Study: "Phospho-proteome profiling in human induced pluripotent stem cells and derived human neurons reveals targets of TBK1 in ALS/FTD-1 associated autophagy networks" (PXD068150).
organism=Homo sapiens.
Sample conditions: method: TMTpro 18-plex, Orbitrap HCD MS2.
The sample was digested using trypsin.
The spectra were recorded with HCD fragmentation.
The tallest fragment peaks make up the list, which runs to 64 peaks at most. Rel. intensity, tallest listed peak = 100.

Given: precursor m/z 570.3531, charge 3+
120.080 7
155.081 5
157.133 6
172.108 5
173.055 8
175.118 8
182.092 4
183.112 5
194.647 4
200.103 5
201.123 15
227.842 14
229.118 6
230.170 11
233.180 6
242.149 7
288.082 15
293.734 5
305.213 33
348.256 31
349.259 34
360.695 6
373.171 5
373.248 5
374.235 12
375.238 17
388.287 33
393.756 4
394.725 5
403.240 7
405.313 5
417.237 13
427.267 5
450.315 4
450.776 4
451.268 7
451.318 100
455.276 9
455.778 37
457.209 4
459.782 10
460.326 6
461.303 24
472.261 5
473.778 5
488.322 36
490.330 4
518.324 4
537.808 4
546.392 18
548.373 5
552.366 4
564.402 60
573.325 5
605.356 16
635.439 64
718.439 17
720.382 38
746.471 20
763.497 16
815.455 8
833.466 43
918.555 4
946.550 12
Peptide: (+304.21)-HFMLIQALK(+304.21) (favoured)
Assignments: y1+ (451.318); y3+ (635.439); y2+ (564.402); b4+ (833.466); b3+ (720.382); tag ion (305.213); y4-NH3+ (746.471); y2-H2O+ (546.392); y4+ (763.497); b4++ (417.237); b5+ (946.550); b4-H2O+ (815.455); int(IQ) (242.149); imm. F (120.080); b3++ (360.695); b5++ (473.778); b7++ (573.325); int(QA) (200.103); int(QA-CO) (172.108); a5+ (918.555); b6++ (537.808)